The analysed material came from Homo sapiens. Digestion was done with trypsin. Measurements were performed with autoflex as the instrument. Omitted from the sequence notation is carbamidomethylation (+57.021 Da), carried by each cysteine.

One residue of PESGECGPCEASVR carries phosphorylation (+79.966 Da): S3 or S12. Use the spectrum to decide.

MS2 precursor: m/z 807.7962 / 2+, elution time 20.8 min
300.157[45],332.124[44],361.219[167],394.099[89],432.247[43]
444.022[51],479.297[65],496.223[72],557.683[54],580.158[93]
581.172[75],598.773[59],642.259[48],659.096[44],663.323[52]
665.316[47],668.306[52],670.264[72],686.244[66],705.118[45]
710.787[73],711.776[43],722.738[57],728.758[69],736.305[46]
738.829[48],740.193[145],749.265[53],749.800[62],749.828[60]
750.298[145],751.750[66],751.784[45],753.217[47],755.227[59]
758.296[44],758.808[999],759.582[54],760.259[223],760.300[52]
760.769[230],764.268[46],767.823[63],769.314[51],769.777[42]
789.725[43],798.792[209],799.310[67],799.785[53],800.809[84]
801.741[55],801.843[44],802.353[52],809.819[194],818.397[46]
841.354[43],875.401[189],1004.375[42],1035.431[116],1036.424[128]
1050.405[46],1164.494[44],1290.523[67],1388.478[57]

Modification site S3, peptide PES(ph)GECGPCEASVR. A fit to y3 at 361.219, b6 at 740.193 and y8 at 875.401 is obtained with S3 and not with S12.

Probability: 0.99
Interpreted peaks: 361.219: y3, 394.099: b3, 580.158: b5, 740.193: b6, 758.808: p-98^2, 798.792: p-18^2, 875.401: y8, 1035.431: y9, 1290.523: y12-98